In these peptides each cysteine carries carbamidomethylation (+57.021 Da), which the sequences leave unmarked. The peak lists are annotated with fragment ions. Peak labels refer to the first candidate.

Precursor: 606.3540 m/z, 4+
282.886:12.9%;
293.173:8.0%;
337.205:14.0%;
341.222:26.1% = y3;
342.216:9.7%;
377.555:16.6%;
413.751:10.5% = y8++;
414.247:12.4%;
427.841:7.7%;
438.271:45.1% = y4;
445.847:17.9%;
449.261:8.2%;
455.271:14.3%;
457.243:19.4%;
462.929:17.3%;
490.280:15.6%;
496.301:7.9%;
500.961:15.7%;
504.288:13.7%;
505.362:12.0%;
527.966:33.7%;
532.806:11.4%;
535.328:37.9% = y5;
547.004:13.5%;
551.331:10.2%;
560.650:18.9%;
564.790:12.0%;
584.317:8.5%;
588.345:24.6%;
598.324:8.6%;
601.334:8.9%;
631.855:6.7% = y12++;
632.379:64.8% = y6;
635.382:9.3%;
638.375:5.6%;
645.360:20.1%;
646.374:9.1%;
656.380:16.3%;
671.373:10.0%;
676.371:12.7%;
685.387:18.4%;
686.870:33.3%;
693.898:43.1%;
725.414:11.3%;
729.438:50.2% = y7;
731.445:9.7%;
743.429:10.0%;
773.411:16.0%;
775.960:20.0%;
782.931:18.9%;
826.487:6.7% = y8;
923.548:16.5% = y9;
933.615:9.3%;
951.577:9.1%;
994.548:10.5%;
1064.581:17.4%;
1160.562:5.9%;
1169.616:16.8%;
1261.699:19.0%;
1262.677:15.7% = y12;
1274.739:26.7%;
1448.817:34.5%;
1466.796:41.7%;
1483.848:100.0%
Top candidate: LPPKPKEEIKPNQPPPPPPPPK 90%
Modifications: none
Mass error: +3.5 ppm
Bonds covered: 8 of 21
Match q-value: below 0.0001
Protein match: Outer membrane transport energization protein TonB (SAMN05444388_11110, A0A1M5T6L6)
Residues: 78-99
Taxon: Flavobacterium johnsoniae
Measured neutral mass: 2421.387 Da
Residues whose order the peaks leave open: L1-K10, P11-Q13, P20-K22

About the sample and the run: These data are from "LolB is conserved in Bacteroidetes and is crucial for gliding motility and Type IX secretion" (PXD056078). The sample was taken from Flavobacterium johnsoniae. Outer membrane fractions of Flavobacterium johnsoniae wild type and lolA1 or lolB1 deletion strains grown in rich CYE medium were compared by label-free proteomics. The aim was to see which outer membrane proteins and lipoproteins, especially gliding and Type IX secretion components, depend on LolA1 and LolB1. Protease: trypsin. These spectra were measured on timsTOF Pro.